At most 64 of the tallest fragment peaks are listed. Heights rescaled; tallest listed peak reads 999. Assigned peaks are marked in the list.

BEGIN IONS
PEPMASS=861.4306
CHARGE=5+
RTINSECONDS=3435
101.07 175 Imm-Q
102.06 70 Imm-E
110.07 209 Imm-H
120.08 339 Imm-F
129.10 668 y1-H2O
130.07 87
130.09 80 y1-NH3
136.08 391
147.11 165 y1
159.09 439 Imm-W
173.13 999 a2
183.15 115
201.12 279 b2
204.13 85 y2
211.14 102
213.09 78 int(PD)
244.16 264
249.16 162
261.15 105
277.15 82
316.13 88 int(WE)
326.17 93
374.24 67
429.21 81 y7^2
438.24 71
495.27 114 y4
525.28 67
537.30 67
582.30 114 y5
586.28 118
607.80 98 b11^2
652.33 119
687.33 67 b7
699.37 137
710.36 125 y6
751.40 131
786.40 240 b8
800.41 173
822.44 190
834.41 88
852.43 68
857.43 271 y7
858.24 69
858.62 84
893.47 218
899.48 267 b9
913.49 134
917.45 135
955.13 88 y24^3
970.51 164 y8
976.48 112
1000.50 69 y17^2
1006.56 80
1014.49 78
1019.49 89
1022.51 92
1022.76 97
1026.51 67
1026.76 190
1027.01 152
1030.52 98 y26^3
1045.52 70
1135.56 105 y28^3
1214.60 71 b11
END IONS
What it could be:
  TVGGKEDVIWELLNHAQEHFGKDKPDNFQLFQSPH(+57.02)GK [outside chance]
Precursor neutral mass: 4302.117 Da

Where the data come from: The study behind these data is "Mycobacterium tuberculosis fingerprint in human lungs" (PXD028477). The study's record names Homo sapiens and Mycobacterium tuberculosis H37Rv. Sample details: material: exhaled breath condensate; extract: total protein, trypsin digest. Digestion: trypsin. The peptides were measured on Q Exactive HF-X.